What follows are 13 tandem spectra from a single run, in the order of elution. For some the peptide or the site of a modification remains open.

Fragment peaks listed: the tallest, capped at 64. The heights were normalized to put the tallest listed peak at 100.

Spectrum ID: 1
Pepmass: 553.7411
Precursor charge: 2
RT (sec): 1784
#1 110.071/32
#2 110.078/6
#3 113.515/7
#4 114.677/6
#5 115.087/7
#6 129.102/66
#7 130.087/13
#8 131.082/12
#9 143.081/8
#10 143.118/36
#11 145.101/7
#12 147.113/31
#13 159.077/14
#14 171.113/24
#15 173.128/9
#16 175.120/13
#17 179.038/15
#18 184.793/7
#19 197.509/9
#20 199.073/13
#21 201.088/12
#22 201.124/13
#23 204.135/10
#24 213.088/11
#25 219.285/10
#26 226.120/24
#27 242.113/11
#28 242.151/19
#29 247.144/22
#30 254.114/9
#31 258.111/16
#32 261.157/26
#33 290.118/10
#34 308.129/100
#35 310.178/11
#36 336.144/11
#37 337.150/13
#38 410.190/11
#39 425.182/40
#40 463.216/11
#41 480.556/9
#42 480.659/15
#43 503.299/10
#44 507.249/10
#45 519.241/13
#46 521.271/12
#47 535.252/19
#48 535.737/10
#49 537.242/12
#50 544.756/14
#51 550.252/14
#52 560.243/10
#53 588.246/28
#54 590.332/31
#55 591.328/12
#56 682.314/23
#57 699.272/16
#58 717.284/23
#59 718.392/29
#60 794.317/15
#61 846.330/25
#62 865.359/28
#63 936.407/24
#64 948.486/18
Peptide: (+27.99)-TSAHYEENK
Probability: 85%
Modified residues: formylation on the N-terminus; Mass error: +0.0 ppm; Matched intensity: 31%; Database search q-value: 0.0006; Neutral mass: 1105.468 Da
Marked peaks:
- 129.10: y1-H2O
- 425.18: b4
- 110.07: imm(H)
- 147.11: y1
- 588.25: b5
- 261.16: y2
- 846.33: b7
- 682.31: y5
- 717.28: b6
- 699.27: b6-H2O
- 519.24: y4
- 130.09: y1-NH3
- 199.07: b2-H2O
- 410.19: y6 2+

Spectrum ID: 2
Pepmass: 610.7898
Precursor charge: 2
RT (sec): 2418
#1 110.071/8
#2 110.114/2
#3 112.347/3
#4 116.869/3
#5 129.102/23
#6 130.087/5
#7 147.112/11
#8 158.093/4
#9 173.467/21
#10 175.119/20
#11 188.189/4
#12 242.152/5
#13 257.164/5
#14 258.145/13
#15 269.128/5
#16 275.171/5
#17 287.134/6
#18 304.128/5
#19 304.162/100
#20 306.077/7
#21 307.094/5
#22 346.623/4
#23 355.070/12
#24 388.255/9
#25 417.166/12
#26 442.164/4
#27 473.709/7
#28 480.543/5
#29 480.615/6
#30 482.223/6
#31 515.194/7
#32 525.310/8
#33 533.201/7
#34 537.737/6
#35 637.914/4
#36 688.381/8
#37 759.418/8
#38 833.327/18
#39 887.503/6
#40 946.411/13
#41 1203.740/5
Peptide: (+27.99)-C(+58.01)GSKAYHLQK
Probability: 85%
Modified residues: formylation on the N-terminus and carboxymethylation on C1; Mass error: -0.4 ppm; Matched intensity: 44%; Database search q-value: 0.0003; Neutral mass: 1219.565 Da
Marked peaks:
- 129.10: y1-H2O
- 833.33: b7
- 946.41: b8
- 258.15: y2-NH3
- 417.17: b7 2+
- 147.11: y1
- 388.26: y3
- 110.07: imm(H)
- 525.31: y4
- 759.42: y6
- 688.38: y5
- 473.71: b8 2+
- 515.19: b5-H2O
- 306.08: a3
- 533.20: b5
- 537.74: b9 2+
- 887.50: y7
- 275.17: y2
- 130.09: y1-NH3

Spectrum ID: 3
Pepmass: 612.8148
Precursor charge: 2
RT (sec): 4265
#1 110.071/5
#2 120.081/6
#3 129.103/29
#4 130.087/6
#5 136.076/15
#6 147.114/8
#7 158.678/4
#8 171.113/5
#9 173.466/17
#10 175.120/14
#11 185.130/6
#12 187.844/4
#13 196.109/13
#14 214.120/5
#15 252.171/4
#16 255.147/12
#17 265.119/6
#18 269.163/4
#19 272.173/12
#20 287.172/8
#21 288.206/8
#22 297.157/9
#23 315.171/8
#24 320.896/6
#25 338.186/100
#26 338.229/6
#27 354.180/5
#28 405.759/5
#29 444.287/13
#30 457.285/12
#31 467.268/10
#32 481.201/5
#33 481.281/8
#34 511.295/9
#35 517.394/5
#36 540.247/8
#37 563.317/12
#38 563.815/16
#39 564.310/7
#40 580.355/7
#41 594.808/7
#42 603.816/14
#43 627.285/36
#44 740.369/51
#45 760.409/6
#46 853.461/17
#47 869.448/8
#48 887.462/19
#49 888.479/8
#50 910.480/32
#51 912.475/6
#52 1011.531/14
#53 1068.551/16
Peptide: (+27.99)-KGTGLLSSDYR
Probability: 90%
Modified residues: formylation on the N-terminus; Mass error: +0.4 ppm; Matched intensity: 65%; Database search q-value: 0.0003; Neutral mass: 1223.615 Da
Marked peaks:
- 338.19: y2
- 740.37: y6
- 627.29: y5
- 910.48: y8
- 129.10: a1
- 887.46: b9
- 853.46: y7
- 1068.55: y10
- 136.08: imm(Y)
- 175.12: y1
- 1011.53: y9
- 603.82: parent-H2O 2+
- 196.11: b2-H2O
- 467.27: b5-H2O
- 297.16: b3-H2O
- 315.17: b3
- 540.25: y4
- 287.17: a3
- 869.45: b9-H2O
- 580.36: b6-H2O
- 354.18: b4-H2O
- 214.12: b2

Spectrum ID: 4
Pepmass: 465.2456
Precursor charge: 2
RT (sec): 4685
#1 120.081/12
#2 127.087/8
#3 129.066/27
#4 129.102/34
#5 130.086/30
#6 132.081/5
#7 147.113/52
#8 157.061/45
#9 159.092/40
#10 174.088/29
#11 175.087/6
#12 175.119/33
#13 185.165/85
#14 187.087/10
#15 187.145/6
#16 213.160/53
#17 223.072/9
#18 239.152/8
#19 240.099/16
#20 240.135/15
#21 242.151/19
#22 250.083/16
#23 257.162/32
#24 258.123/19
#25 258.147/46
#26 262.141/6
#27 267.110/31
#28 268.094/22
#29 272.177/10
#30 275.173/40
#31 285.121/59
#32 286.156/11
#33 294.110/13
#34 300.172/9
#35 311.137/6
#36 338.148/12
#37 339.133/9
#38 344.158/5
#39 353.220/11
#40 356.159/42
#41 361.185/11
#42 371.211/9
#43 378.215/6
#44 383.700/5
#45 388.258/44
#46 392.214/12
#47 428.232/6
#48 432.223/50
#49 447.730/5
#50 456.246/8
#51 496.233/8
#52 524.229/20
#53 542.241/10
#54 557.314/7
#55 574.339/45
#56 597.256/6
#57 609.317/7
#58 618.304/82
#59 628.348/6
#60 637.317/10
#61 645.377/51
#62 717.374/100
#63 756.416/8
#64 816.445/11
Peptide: (+27.99)-QQAWIQK
Probability: 90%
Modified residues: formylation on the N-terminus; Mass error: -0.0 ppm; Matched intensity: 55%; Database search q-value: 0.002; Neutral mass: 928.477 Da
Marked peaks:
- 285.12: b2
- 147.11: y1
- 645.38: y5
- 258.15: y2-NH3
- 574.34: y4
- 157.06: b1
- 388.26: y3
- 356.16: b3
- 159.09: imm(W)
- 275.17: y2
- 129.10: y1-H2O
- 257.16: y2-H2O
- 267.11: b2-H2O
- 130.09: y1-NH3
- 129.07: a1
- 268.09: b2-NH3
- 524.23: b4-H2O
- 258.12: AW internal
- 242.15: IQ internal
- 338.15: b3-H2O
- 272.18: WI-CO internal
- 542.24: b4
- 637.32: b5-H2O
- 371.21: AWI internal
- 339.13: b3-NH3
- 300.17: WI internal
- 756.42: y6-NH3
- 456.25: parent-H2O 2+
- 557.31: y4-NH3
- 628.35: y5-NH3
- 428.23: WIQ internal

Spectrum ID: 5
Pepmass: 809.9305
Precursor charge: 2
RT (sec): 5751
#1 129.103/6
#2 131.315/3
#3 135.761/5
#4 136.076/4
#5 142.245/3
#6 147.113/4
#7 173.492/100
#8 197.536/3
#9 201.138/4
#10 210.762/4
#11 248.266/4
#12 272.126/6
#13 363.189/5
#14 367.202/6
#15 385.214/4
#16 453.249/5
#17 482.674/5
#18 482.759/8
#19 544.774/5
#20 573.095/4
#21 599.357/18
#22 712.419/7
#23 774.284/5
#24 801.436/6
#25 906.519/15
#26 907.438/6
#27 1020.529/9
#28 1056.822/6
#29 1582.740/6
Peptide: (+27.99)-VGSLDNVGHLPAGGAVK
Probability: 35%
Neutral mass: 1617.846 Da
Marked peaks:
- 599.36: y7
- 906.52: y10
- 1020.53: b10
- 129.10: y1-H2O
- 801.44: parent-NH3 2+
- 367.20: b4-H2O
- 907.44: b9
- 272.13: b3
- 453.25: PAGGAV internal
- 385.21: b4
- 147.11: y1

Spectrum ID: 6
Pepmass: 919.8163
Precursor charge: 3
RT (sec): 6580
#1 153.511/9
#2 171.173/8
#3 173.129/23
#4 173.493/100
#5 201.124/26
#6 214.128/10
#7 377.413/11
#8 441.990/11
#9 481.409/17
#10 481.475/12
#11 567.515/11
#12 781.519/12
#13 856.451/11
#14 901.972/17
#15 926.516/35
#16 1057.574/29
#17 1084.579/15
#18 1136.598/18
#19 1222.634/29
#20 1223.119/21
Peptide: SLLGDSAPTLHLNK(+226.08)GTPSQSPVVGR
Probability: 35%
Neutral mass: 2756.427 Da
Marked peaks:
- 926.52: y9
- 1222.63: y22 2+
- 1057.57: y18 2+
- 201.12: b2
- 173.13: a2
- 1136.60: y20 2+
- 901.97: y15 2+
- 1084.58: y11

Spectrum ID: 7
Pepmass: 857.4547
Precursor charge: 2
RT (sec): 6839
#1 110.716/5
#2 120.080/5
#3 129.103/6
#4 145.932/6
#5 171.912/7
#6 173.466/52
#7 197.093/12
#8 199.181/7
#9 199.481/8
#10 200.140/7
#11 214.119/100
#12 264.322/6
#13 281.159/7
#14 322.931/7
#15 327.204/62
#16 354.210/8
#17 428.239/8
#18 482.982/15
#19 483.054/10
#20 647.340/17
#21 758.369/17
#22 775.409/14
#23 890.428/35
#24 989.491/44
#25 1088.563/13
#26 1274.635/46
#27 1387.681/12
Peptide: VNIIGEVVDQGS(+27.99)TNLK
Probability: 65%
Close rivals: VNIIGEVVDQGST(+27.99)NLK (confidence 20%)
The doubt is over which residue is modified.
Neutral mass: 1712.895 Da
Marked peaks for the leading candidate:
- 214.12: b2
- 327.20: b3
- 1274.64: y12
- 989.49: y9
- 890.43: y8
- 758.37: y7-NH3
- 647.34: y6
- 775.41: y7
- 1088.56: y10
- 197.09: b2-NH3
- 129.10: y1-H2O

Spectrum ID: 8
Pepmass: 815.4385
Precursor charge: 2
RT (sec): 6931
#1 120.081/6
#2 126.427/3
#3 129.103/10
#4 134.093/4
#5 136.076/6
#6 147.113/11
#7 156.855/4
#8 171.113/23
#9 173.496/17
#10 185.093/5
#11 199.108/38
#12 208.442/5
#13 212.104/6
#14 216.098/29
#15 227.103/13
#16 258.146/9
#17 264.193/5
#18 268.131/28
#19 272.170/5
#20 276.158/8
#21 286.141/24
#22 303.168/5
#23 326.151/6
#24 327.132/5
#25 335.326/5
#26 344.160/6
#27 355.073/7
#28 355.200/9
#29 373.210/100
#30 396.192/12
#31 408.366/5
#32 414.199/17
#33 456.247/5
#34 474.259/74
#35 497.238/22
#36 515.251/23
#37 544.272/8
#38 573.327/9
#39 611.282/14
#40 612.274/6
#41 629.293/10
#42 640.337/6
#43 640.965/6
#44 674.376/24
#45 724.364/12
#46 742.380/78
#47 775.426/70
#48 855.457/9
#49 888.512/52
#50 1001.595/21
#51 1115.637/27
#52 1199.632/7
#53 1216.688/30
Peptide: (+27.99)-GISQTNLITTVTPEK
Probability: 85%
Modified residues: formylation on the N-terminus; Mass error: +0.2 ppm; Matched intensity: 87%; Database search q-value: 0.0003; Neutral mass: 1628.862 Da
Marked peaks:
- 373.21: y3
- 742.38: b7
- 474.26: y4
- 775.43: y7
- 888.51: y8
- 199.11: b2
- 1216.69: y11
- 216.10: SQ internal
- 268.13: b3-H2O
- 1115.64: y10
- 674.38: y6
- 286.14: b3
- 171.11: a2
- 515.25: b5
- 497.24: b5-H2O
- 1001.60: y9
- 414.20: b4
- 611.28: b6-H2O
- 227.10: PE internal
- 724.36: b7-H2O
- 396.19: b4-H2O
- 147.11: y1
- 129.10: y1-H2O
- 629.29: b6
- 258.15: a3
- 355.20: y3-H2O
- 855.46: b8
- 573.33: y5
- 276.16: y2
- 612.27: b6-NH3
- 344.16: QTN internal
- 456.25: y4-H2O

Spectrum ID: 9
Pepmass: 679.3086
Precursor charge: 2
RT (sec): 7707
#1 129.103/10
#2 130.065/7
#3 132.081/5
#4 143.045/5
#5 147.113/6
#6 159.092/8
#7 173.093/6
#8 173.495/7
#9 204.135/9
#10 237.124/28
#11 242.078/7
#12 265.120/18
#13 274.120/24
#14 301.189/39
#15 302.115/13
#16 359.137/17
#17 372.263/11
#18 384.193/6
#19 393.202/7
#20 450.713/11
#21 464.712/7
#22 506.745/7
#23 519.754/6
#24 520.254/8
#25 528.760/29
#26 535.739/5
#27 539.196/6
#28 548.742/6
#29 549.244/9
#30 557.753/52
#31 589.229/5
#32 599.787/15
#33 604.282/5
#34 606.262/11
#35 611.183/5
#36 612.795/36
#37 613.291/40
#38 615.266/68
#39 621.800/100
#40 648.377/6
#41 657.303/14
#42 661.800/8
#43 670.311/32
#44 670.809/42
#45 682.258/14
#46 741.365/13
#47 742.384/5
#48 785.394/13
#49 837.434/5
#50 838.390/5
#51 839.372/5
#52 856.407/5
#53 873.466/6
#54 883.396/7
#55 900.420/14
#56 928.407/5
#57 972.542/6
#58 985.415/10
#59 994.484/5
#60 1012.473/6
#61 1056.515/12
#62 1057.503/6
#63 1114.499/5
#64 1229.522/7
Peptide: DWGVDVFTVPGK plus a calcium ion in place of two protons (+37.947 Da), site not determined
Probability: 90%
Neutral mass: 1356.603 Da
Marked peaks:
- 621.80: y11 2+
- 670.81: parent-H2O 2+ isotope
- 613.29: y11-NH3 2+
- 301.19: y3
- 612.80: y11-H2O 2+
- 670.31: parent-H2O 2+
- 528.76: y10 2+
- 274.12: a2
- 359.14: b3
- 900.42: y8
- 302.12: b2
- 1056.52: y10
- 450.71: y8 2+
- 129.10: y1-H2O
- 204.14: y2
- 159.09: imm(W)
- 883.40: y8-NH3
- 147.11: y1
- 519.75: y10-H2O 2+
- 648.38: y6
- 611.18: b5

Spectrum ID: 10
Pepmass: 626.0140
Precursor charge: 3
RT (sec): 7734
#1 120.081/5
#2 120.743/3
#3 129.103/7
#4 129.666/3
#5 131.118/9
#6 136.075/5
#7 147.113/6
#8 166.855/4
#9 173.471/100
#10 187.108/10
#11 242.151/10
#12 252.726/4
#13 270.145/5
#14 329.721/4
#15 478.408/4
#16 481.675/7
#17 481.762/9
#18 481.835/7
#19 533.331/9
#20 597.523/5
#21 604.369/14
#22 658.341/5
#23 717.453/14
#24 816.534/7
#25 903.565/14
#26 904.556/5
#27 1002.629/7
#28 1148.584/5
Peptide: LQSSLESEVSVLASK(+58.01)LK
Probability: 70%
Neutral mass: 1875.020 Da
Marked peaks:
- 717.45: y6
- 604.37: y5
- 242.15: b2
- 533.33: y4
- 1002.63: y9
- 129.10: y1-H2O
- 147.11: y1
- 658.34: b6

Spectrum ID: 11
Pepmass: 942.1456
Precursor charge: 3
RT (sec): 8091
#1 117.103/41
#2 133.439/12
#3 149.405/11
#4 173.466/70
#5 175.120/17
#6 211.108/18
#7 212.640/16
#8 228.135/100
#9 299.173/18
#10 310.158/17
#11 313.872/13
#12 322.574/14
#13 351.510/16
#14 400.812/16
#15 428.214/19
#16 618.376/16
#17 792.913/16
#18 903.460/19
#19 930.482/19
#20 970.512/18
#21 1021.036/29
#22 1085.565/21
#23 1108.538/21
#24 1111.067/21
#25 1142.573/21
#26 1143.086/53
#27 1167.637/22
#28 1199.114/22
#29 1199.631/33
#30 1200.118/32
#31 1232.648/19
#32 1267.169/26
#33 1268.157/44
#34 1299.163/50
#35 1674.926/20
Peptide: VQAELDETK(+226.08)IILHNTM(+15.99)ESLLER
Probability: 30%
Neutral mass: 2823.415 Da
Marked peaks:
- 228.14: b2
- 1299.16: y20 2+
- 1199.11: y18 2+
- 1142.57: y17 2+
- 1108.54: y9
- 428.21: b4
- 299.17: b3
- 211.11: b2-NH3
- 175.12: y1
- 792.91: y13 2+

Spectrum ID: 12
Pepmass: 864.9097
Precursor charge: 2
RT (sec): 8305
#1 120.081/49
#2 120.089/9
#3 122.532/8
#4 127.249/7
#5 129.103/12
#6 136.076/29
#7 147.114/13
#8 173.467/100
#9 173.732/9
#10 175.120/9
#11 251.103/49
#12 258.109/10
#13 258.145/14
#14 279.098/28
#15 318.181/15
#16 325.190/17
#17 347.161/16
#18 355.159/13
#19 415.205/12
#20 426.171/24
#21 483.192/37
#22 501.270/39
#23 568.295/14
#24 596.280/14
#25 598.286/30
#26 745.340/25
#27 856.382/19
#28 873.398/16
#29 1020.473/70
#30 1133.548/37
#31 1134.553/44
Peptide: DYFGLLFQES(+27.99)PEQK
Probability: 90%
Modified residues: formylation on S10; Mass error: +0.3 ppm; Matched intensity: 73%; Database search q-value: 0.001; Neutral mass: 1727.805 Da
Marked peaks:
- 1020.47: y8
- 251.10: a2
- 120.08: imm(F)
- 1134.55: y9 isotope
- 501.27: y4
- 483.19: b4
- 1133.55: y9
- 598.29: y5-H2O
- 136.08: imm(Y)
- 279.10: b2
- 745.34: y6
- 426.17: b3
- 856.38: y7-NH3
- 873.40: y7
- 318.18: FGL internal
- 596.28: b5
- 258.15: y2-NH3
- 147.11: y1
- 129.10: y1-H2O
- 258.11: QE internal

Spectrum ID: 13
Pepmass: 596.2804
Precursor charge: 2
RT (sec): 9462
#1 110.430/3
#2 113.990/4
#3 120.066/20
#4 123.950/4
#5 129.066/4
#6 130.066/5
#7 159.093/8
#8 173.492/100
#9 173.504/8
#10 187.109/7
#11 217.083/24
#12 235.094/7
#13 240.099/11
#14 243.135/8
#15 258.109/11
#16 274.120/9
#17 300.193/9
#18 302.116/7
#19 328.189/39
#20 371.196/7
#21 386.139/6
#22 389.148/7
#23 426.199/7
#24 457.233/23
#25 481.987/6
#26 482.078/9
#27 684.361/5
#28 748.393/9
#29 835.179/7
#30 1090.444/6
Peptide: (+27.99)-SVIEQVSWDT
Probability: 80%
Neutral mass: 1190.546 Da
Marked peaks:
- 328.19: b3
- 217.08: y2-H2O
- 457.23: b4
- 120.07: y1
- 300.19: a3
- 159.09: imm(W)
- 187.11: a2
- 371.20: IEQ internal
- 235.09: y2
- 389.15: SWD internal
- 684.36: b6

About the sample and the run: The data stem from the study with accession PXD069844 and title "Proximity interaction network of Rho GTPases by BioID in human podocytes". The sample derives from Homo sapiens. Sample details: material: immortalized podocytes, streptavidin pulldown; treatment: BioID bait Rac1; genotype: wild type. Proteins were proteolysed with trypsin. The spectra were recorded on Orbitrap Fusion.